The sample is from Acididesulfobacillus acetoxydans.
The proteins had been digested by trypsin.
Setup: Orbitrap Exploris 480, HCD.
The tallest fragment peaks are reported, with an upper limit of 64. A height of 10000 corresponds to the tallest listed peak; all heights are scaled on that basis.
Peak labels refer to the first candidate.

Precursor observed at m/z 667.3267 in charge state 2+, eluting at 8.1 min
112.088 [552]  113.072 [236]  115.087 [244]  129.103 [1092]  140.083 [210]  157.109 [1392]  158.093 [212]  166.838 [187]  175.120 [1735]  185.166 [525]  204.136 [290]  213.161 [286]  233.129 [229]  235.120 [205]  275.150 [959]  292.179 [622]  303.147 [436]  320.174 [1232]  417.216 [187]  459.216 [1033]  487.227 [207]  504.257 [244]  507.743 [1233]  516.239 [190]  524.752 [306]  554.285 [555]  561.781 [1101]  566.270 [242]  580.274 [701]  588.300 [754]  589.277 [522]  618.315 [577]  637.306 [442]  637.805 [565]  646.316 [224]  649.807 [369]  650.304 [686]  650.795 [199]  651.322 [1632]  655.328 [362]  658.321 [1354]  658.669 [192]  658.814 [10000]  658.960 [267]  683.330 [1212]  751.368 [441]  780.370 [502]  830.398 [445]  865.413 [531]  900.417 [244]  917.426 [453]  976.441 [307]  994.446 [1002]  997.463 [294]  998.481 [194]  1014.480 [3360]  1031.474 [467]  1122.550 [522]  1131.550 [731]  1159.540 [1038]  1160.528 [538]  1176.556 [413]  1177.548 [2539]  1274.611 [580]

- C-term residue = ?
  Arginine, R.

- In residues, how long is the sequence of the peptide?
  The peptide has 11 residues.

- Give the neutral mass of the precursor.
  Subtract 1.00728 from the m/z and multiply the result by 2: 1332.639 Da.

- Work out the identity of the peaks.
  R-NH3 immonium: 112.088
y1-H2O: 157.109
y1-NH3: 158.093
y1: 175.120
int. PH: 235.120
a2: 292.179
b2-NH3: 303.147
b2: 320.174
y4: 417.216
b7++: 459.216
y5-NH3: 487.227
y5: 504.257
y9++: 507.743
b9++: 516.239
b4: 554.285
b10++: 580.274
y10++: 589.277
y6: 651.322
prec-H2O++: 658.321
prec-NH3++: 658.814
b5: 683.330
y7: 780.370
b6: 830.398
b7-NH3: 900.417
b7: 917.426
y9-NH3: 997.463
y9: 1014.480
b9: 1031.474
b10: 1159.540
y10-NH3: 1160.528
y10: 1177.548

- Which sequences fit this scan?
  RYPHEFSGGQR [0.99]
Probable second peptide in the scan: VLKENYPESAGK (2+, m/z 667.86): y2 204.136, b2 213.161, y6 588.300, y7 751.368, y8 865.413, y9 994.446, y10 1122.550